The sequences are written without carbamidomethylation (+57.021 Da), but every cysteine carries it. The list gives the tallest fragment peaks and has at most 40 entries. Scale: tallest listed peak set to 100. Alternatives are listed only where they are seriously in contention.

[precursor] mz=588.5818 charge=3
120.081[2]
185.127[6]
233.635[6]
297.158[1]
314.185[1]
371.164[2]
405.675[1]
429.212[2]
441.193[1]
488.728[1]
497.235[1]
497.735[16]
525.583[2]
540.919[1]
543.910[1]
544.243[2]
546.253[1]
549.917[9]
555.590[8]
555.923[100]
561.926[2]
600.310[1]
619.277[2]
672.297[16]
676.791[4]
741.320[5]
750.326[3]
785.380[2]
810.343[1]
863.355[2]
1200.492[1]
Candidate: FR[Label:13C(6)15N(4)]DQDLAS[Phospho]CDR[Label:13C(6)15N(4)]DR[Label:13C(6)15N(4)] (prob. 99%)
Modified residues: a heavy SILAC label on R2, phosphorylation on S8, a heavy SILAC label on R11 and a heavy SILAC label on R13; Chemical formula: C47[13C]18H105N12[15N]12O28PS; Calculated mass: 1762.7237 Da; Mass error: -0.0 ppm; Explained intensity: 83%; Backbone bonds with an ion: 7 of 12; From protein: Putative RNA-binding protein Luc7-like 2 (LUC7L2, Q9Y383); Protein positions: 340-352; Taxon: Homo sapiens; Stretches of unproven order: F1-R2, Q4-D5, A7-S8, C9-D10, R11-D12
Ions assigned: y1 +R[Label:13C(6)15N(4)] (185.127), y3++ +R[Label:13C(6)15N(4)]D (233.635), y5 +CD (741.320), y5++ (371.164), b2 +FR[Label:13C(6)15N(4)] (314.185), b3 +D (429.212), b5 +QD (672.297), b6 +L (785.380), y6-H3PO4 (810.343), y6-H3PO4++ (405.675), y7-H3PO4++ (441.193), y8-H3PO4++ (497.735), y10-H3PO4++ (619.277), y11-H3PO4++ (676.791), b2-NH3 (297.158), b10-H3PO4 (1200.492), precursor-H3PO4+++ (555.923), immonium F (120.081)

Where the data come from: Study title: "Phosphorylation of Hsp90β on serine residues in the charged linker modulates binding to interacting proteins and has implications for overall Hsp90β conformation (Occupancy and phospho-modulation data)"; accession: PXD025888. The sample derives from Homo sapiens. These spectra were measured on Orbitrap Fusion.